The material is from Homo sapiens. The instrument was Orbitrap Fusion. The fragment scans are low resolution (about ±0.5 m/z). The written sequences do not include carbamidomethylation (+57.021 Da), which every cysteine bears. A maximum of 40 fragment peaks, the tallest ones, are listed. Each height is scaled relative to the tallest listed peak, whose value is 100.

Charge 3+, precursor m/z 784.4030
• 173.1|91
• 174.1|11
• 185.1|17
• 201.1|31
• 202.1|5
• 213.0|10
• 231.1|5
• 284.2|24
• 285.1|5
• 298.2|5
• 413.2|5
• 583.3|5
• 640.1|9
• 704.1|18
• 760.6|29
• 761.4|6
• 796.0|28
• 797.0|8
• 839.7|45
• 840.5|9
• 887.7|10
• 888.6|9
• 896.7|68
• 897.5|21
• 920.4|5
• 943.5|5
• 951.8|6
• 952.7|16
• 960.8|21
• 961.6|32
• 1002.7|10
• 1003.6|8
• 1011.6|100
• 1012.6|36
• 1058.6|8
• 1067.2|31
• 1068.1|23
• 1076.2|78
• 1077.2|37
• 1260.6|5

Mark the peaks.
185.1 y1 +R(+10.01)
284.2 y2 +V
583.3 y9^2
640.1 y10^2 +L
704.1 y11^2 +Q
760.6 y12^2 +L
796.0 y13^2 +A
839.7 y14^2 +S
896.7 y15^2 +N
1011.6 y17^2 +TE
1076.2 y18^2 +E
201.1 b2 +SL
920.4 y7-H2O
1260.6 y10-H2O
887.7 y15-H2O^2
1002.7 y17-H2O^2
1067.2 y18-H2O^2
173.1 a2
960.8 y16^2 or b17-H2O^2

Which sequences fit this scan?
SLETENSALQLQVTER(+10.01)EEVR(+10.01)
P(correct): 0.99